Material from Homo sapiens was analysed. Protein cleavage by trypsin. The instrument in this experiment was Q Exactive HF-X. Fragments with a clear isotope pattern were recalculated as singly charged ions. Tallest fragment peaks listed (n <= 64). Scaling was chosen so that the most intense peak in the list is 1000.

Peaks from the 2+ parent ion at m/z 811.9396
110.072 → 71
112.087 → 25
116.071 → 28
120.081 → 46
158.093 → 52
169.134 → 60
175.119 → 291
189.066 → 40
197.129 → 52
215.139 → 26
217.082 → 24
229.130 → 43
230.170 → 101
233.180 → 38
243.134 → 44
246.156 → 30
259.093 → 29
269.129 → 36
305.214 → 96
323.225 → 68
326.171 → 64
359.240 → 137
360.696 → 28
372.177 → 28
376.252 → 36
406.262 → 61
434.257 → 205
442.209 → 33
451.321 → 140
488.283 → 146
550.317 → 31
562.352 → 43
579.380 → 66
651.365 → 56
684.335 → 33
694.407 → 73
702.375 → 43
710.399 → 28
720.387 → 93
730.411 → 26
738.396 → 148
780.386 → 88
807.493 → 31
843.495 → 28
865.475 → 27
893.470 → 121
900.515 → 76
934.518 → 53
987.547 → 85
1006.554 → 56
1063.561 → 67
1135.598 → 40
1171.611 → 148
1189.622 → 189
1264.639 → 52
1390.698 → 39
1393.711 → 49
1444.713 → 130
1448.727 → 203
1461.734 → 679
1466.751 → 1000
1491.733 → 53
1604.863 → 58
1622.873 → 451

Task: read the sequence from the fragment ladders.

Taking the precursor at m/z 811.9396 with its charge of 2+, we get a neutral mass of 1621.865 Da.

y series, reading in from the C-terminus, initial value water plus a proton (19.018):
y1 175.119: +156.101 = R
y2 246.156: +71.037 = A
y3 359.240: +113.084 = L/I
y4 488.283: +129.043 = E
y6 730.411: +242.128 = a gap that fits E + L/I (order open)
y7 843.495: +113.084 = L/I
y8 900.515: +57.020 = G
y9 987.547: +87.032 = S
y? 1189.622: +202.075 = a gap that fits A + M, or C + V, or D + S (order open)
How far from the last y ion to MH+? 433.25 = E with the terminal +304.21

b series (read from the N-terminus; start 1.007, a proton):
b1 434.257: +433.250 = E with the terminal +304.21
b? 780.386: +346.129 = a gap (residues unknown)
b? 893.470: +113.084 = L/I
b? 1006.554: +113.084 = L/I
b? 1135.598: +129.044 = E
b? 1264.639: +129.041 = E
From: last b ion; to: whole peptide (MH+ - H2O); difference: 340.22 = a gap (residues unknown)

Result: [TMTpro]-E(202.075 Da)SGLLEELAR, incomplete where a mass is shown. Any L could be I.

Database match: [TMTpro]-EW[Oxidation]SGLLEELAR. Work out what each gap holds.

W[Oxidation] accounts for the 202.075 gap (calc. 202.074).
Its calculated mass is 1621.864 Da, and the precursor gives 1621.865.

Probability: 0.90
Fragment annotation: precursor+ (1622.873), y1+ (175.119), b1+ (434.257), y10+ (1189.622), y10-H2O+ (1171.611), y4+ (488.283), y3+ (359.240), b5+ (893.470), tag ion (305.214), b4+ (780.386), y9+ (987.547), y8+ (900.515), a1+ (406.262), b6+ (1006.554), y1-NH3+ (158.093), b8+ (1264.639), y2-NH3+ (229.130), b7+ (1135.598), y2+ (246.156), y7+ (843.495), internal LEE (372.177), a5+ (865.475), y6+ (730.411), imm(R-NH3) (112.087)